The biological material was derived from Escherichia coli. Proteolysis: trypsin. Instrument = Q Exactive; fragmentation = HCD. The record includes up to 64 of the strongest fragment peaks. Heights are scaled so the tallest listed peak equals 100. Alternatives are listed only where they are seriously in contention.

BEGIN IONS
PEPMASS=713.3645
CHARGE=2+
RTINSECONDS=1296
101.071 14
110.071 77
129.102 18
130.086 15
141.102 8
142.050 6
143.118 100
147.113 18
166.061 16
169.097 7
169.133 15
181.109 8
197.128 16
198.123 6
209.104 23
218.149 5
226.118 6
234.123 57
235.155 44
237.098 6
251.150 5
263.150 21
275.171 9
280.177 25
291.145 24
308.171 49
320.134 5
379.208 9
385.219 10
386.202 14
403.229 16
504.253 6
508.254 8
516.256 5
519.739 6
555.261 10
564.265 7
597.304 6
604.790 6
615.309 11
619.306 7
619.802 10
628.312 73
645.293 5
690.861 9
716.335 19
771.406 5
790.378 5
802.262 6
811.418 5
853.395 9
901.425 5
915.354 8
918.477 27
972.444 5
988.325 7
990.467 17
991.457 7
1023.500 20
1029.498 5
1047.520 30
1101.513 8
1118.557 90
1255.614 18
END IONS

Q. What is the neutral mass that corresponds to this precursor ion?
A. 1424.714 Da, where the mass equals 2 times (m/z − 1.00728).

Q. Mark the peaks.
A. 147.113 y1, 218.149 y2, 275.171 y3, 403.229 y4, 615.309 y6, 771.406 y7, 918.477 y8, 1047.520 y9, 1118.557 y10, 1255.614 y11, 628.312 y11++, 308.171 b2, 379.208 b3, 508.254 b4, 811.418 b6, 1023.500 b8, 604.790 b10++, 129.102 y1-H2O, 130.086 y1-NH3, 385.219 y4-H2O, 597.304 y6-H2O, 619.306 y11-H2O++, 619.802 y11-NH3++, 143.118 a1, 280.177 a2, 181.109 HA-CO internal, 209.104 HA internal, 504.253 AEFR internal, 516.256 FRPD internal, 101.071 immonium Q, 110.071 immonium H

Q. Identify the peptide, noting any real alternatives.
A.
1) [+57.0215]-LHAEFRPDQGAK (confidence 0.85)

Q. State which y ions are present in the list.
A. y1, y2, y3, y4, y6, y7, y8, y9, y10 and y11.